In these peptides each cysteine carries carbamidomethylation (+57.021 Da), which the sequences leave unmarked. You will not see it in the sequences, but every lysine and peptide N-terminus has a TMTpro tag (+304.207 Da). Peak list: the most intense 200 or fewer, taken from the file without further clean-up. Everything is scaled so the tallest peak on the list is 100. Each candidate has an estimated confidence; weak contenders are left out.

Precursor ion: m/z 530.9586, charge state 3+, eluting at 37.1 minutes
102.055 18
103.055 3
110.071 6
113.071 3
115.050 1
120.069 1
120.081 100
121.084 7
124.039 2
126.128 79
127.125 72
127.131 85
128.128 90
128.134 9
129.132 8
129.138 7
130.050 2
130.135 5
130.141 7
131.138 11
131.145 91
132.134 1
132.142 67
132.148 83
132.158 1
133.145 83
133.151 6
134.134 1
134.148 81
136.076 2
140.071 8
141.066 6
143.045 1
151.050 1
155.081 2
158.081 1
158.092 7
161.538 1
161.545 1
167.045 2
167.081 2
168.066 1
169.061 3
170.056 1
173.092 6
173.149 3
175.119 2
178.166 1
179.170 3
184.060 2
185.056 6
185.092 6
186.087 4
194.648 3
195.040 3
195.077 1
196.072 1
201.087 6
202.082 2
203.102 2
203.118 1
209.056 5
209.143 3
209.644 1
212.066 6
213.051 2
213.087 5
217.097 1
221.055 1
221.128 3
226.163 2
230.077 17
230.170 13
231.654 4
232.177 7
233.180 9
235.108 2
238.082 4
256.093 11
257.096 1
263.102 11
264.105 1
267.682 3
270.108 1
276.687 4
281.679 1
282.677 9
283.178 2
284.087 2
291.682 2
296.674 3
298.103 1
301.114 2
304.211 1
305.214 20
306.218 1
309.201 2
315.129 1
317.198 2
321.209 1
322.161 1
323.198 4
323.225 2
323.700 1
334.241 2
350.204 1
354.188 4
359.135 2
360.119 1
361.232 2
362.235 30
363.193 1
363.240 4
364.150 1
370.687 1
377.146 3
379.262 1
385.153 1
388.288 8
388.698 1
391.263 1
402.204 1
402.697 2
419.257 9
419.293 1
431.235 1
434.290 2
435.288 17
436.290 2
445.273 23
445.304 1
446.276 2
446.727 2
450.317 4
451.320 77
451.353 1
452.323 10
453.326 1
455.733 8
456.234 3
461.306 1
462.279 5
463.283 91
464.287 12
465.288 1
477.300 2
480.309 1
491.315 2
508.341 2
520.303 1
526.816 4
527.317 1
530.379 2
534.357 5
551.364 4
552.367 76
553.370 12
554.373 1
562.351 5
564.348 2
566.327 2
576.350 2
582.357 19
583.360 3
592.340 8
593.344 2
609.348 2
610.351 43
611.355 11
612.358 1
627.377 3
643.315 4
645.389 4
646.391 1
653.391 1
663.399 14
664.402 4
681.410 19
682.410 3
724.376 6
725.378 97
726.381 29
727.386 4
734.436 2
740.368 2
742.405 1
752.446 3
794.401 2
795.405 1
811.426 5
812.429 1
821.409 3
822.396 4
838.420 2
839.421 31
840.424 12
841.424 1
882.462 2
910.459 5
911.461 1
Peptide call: GTFDNAETK (high, 99%)
Modified residues: only the fixed ones | Theoretical neutral mass: 1589.8546 Da | Precursor error: -0.4 ppm | Share of listed intensity explained: 84% | Cleavages seen: 8 of 8 | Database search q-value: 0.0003 | Species: Homo sapiens | Measured neutral mass: 1589.854 Da | Residues whose order the peaks leave open: none
Annotated peaks: immonium E 102.06 | immonium F 120.08 | immonium F isotope 121.08 | tag reporter 126.13 | tag reporter 127.13 | tag reporter 127.13 | tag reporter 128.13 | tag reporter 128.13 | tag reporter 129.13 | tag reporter 129.14 | tag reporter 130.14 | tag reporter 130.14 | tag reporter 131.14 | tag reporter 131.15 | tag reporter 132.13 | tag reporter 132.14 | tag reporter 132.15 | tag reporter 133.15 | tag reporter 133.15 | tag reporter 134.15 | internal NA-28 158.09 | internal AE-28 173.09 | internal NA 186.09 | internal AE 201.09 | internal DN-28 202.08 | y1^2+ 226.16 | internal DN 230.08 | internal FD-28 235.11 | internal FD 263.10 | internal FD isotope 264.11 | y2-18^2+ 267.68 | y2^2+ 276.69 | internal DNA 301.11 | tag ion 305.21 | tag ion isotope 306.22 | internal NAE 315.13 | a1 334.24 | b1 362.24 | b1 isotope 363.24 | internal TFD 364.15 | internal FDN 377.15 | y1-17 434.29 | a2 435.29 | a2 isotope 436.29 | b2-18 445.27 | b2-18 isotope 446.28 | y1 451.32 | y1 isotope 452.32 | y1 2nd isotope 453.33 | b2 463.28 | b2 isotope 464.29 | b2 2nd isotope 465.29 | y2-18 534.36 | y2 552.37 | y2 isotope 553.37 | y2 2nd isotope 554.37 | a3 582.36 | a3 isotope 583.36 | b3-18 592.34 | b3-18 isotope 593.34 | b3 610.35 | b3 isotope 611.36 | b3 2nd isotope 612.36 | y3-18 663.40 | y3-18 isotope 664.40 | y3 681.41 | y3 isotope 682.41 | b4 725.38 | b4 isotope 726.38 | b4 2nd isotope 727.39 | y4-18 734.44 | y4 752.45 | a5 811.43 | a5 isotope 812.43 | b5-18 821.41 | b5-17 822.40 | b5 839.42 | b5 isotope 840.42 | b5 2nd isotope 841.42 | a6 882.46 | b6 910.46 | b6 isotope 911.46

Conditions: Species of origin: Homo sapiens. Conditions of this sample: strain: HEK293; material: cells; fraction: 8. Protein cleavage by trypsin. Instrument: Q Exactive (fragmentation by HCD).